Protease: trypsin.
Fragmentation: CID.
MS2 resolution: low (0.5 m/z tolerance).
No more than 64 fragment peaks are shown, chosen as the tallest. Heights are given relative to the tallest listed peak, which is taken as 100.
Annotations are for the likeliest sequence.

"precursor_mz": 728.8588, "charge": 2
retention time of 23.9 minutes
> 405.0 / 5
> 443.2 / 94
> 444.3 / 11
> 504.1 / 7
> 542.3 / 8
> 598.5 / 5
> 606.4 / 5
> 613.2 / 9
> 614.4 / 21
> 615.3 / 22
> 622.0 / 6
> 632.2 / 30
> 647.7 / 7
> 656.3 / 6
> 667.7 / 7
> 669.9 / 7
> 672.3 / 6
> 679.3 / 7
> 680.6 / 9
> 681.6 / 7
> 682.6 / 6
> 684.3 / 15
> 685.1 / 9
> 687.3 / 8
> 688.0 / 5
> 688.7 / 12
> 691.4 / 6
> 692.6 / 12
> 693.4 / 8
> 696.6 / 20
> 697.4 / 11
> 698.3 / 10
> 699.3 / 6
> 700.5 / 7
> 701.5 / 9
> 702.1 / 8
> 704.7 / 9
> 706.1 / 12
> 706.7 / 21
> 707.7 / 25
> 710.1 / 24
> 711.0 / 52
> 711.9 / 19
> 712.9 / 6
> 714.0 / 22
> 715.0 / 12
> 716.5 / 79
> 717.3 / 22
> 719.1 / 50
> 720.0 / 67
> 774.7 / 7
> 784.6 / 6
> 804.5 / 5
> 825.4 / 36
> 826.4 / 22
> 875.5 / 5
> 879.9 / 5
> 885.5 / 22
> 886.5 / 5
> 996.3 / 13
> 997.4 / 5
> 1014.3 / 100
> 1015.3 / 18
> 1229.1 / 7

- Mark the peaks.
  443.2  y4
542.3  y5 +V
613.2  y6 +A
825.4  y8 +PD
679.3  y12²⁺
504.1  b4
632.2  b5 +Q
1014.3  b9
614.4  b5-H2O
996.3  b9-H2O
615.3  b5-NH3 or y11²⁺
720.0  p-H2O²⁺
444.3  y4 13C
1015.3  b9 13C

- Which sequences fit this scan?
  - VQM[Oxidation]EQPDAVPAQK 0.99

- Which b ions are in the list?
  b4, b5 and b9.

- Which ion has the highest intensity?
  The peak at m/z 1014.3 belongs to b9, i.e. the first 9 residues (VQMEQPDAV), charge 1+.